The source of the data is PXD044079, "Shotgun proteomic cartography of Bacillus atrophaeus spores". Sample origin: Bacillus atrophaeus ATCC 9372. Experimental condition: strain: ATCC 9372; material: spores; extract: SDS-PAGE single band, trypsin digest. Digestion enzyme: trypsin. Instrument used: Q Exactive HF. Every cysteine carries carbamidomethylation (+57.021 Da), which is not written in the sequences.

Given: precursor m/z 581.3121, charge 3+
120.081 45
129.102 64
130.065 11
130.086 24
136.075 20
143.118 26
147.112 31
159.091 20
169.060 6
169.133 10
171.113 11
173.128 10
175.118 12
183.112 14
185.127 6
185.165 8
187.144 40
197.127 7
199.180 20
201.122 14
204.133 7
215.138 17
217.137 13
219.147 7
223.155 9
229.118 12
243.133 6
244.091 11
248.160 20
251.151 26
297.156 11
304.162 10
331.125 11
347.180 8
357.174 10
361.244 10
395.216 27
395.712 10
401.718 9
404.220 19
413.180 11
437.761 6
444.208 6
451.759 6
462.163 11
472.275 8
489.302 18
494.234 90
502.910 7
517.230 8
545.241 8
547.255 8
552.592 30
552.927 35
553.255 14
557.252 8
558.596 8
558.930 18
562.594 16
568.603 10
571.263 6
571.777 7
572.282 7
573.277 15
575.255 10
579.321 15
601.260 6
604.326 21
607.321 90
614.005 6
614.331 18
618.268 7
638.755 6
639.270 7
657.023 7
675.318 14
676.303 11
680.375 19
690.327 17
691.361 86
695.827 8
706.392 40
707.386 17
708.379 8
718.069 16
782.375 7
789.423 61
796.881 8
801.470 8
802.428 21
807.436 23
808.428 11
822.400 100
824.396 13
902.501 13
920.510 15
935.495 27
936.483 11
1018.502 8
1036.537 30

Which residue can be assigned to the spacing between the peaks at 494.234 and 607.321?
The interval measures 113.087 and matches leucine or isoleucine (L/I), residue mass 113.084.

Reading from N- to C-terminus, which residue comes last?
K, that is, lysine.

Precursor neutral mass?
Applying (m/z − 1.00728) × 3 yields 1740.914 Da.

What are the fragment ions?
ion	m/z
y1 +K	147.112
y2 +T	248.160
y3 +L	361.244
y4 +Q	489.302
y5 +D	604.326
y6 +S	691.361
y7 +M	822.400
y8 +L	935.495
y9 +T	1036.537
b2 +HL	251.151
b4 +NE	494.234
b5 +I	607.321
b5 2+	304.162
b6 +V	706.392
b7 +T	807.436
b7 2+	404.220
b8 +L	920.510
y1-H2O	129.102
y1-NH3	130.086
y4-NH3	472.275
b3-H2O	347.180
b7-H2O	789.423
b7-H2O 2+	395.216
b7-NH3 2+	395.712
b8-H2O	902.501
b8-H2O 2+	451.759
a2	223.155
a5	579.321
int(VT-CO)	173.128
int(VT-H2O)	183.112
int(TL-CO)	187.144
int(TL-H2O)	197.127
int(VT)	201.122
int(TL)	215.138
int(EI)	243.133
int(NE)	244.091
int(SDQ)	331.125
int(LNE)	357.174
int(SDQL)	444.208
int(MSDQ)	462.163

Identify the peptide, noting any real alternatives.
HLNEIVTLMSDQLTK
Conf.: very high